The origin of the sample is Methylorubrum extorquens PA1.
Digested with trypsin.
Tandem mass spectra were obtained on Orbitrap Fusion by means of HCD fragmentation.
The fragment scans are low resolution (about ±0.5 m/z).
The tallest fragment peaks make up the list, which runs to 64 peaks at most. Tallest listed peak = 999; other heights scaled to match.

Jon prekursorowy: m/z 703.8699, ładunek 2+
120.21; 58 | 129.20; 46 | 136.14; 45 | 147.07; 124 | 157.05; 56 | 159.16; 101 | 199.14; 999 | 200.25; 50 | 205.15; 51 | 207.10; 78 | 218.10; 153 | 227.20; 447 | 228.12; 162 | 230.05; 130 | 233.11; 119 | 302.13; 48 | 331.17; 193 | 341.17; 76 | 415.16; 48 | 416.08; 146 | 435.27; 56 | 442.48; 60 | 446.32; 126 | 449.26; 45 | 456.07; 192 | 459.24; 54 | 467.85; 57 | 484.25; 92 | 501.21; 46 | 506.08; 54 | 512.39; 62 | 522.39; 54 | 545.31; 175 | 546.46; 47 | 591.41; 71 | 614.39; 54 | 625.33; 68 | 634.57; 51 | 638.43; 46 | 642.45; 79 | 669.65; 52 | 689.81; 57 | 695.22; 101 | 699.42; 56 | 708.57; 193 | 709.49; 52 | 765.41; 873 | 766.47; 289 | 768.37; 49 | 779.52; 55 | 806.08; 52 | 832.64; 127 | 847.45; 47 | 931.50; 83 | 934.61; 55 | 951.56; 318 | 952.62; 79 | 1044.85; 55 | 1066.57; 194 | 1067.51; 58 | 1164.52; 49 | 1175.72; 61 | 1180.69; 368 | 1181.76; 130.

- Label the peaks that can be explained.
  y1	147.07
y2	218.10
y3	331.17
y4	446.32
y5	545.31
y6	708.57
y7	765.41
y8	951.56
y9	1066.57
y10	1180.69
b2	227.20
b3	341.17
b4	456.07
b5	642.45
b6	699.42
y1-H2O	129.20
y8-NH3	934.61
b5-NH3	625.33
a2	199.14
a5	614.39
prec-H2O 2+	695.22
imm Y	136.14
imm W	159.16
y5 M+1	546.46
y6 M+1	709.49
y7 M+1	766.47
y8 M+1	952.62
y9 M+1	1067.51
y10 M+1	1181.76

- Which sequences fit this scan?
  LLNDWGYVDLAK (confident)

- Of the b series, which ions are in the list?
  b2, b3, b4, b5 and b6.

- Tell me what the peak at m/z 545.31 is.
  m/z 545.31 is y5: the last 5 residues (VDLAK), charge 1+.

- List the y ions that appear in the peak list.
  y1, y2, y3, y4, y5, y6, y7, y8, y9 and y10.

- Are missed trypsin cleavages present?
  No.